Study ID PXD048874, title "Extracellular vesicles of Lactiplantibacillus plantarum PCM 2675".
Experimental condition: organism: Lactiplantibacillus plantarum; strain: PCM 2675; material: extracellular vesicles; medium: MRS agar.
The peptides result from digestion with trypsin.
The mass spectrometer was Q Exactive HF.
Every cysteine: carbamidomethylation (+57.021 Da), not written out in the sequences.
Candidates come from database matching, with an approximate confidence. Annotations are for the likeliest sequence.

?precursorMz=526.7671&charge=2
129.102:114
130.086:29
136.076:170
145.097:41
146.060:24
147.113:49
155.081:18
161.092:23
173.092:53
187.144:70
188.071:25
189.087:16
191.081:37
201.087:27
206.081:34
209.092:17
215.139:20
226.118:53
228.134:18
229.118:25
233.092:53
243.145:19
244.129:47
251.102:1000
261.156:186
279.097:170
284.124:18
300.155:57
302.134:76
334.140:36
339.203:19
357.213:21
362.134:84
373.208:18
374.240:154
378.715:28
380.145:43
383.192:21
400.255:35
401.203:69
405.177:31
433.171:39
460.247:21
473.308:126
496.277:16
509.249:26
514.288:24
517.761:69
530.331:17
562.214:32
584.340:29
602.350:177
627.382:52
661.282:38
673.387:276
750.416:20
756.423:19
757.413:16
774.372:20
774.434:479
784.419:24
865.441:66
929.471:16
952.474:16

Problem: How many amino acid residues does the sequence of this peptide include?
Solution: A total of 9 residues.

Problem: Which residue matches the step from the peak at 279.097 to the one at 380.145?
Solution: Gap 101.048: threonine (T), residue mass 101.048.

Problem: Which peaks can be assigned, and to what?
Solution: 129.102 [y1-H2O], 130.086 [y1-NH3], 136.076 [imm(Y)], 145.097 [internal TA-CO], 147.113 [y1], 155.081 [internal TA-H2O], 173.092 [internal TA], 201.087 [internal AE], 228.134 [internal LN], 229.118 [internal EV], 243.145 [y2-H2O], 244.129 [y2-NH3], 251.102 [a2], 261.156 [y2], 279.097 [b2], 284.124 [internal TAE-H2O], 300.155 [internal AEV], 302.134 [internal TAE], 357.213 [y3-NH3], 362.134 [b3-H2O], 374.240 [y3], 378.715 [y7-H2O 2+], 380.145 [b3], 401.203 [internal TAEV], 433.171 [b4-H2O], 460.247 [y8-H2O 2+], 473.308 [y4], 517.761 [prec-H2O 2+], 562.214 [b5-H2O], 584.340 [y5-H2O], 602.350 [y5], 661.282 [b6-H2O], 673.387 [y6], 756.423 [y7-H2O], 757.413 [y7-NH3], 774.372 [b7-H2O], 774.434 [y7]

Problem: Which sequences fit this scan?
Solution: {"DYTAEVLNK": 0.99}